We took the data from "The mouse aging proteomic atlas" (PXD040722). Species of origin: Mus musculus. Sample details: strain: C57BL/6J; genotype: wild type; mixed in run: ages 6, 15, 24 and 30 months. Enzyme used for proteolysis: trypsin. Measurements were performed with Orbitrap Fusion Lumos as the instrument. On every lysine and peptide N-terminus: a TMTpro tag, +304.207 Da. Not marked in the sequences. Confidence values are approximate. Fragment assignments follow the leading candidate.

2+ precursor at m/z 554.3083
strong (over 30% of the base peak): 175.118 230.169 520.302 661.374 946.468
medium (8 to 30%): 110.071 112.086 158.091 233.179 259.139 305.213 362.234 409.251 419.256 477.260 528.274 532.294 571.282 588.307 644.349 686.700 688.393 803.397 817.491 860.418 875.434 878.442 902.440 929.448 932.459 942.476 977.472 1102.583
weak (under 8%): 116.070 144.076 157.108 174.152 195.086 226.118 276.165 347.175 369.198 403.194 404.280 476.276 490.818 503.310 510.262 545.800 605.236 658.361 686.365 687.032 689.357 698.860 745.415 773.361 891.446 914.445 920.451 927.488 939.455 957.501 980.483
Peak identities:
imm. R-NH3	112.086
y1-H2O	157.108
y1-NH3	158.091
y1	175.118
int(PAG)	226.118
y2-NH3	259.139
y2	276.165
intact tag	305.213
b1	362.234
y4-NH3	403.194
b2	419.256
b3	520.302
y6-NH3	571.282
y6	588.307
b5	688.393
y7	689.357
b6	745.415
Proposed sequence: GGTPAGSTR 0.99
PTMs: only the fixed ones
Calculated mass: 1106.6005 Da
Mass error: +1.4 ppm
Matched intensity: 38%
Backbone bonds with an ion: 7 of 8
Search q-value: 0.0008
Source protein: Dihydropyrimidinase-related protein 3 (Dpysl3, Q62188)
Organism: Mus musculus
Observed mass: 1106.602 Da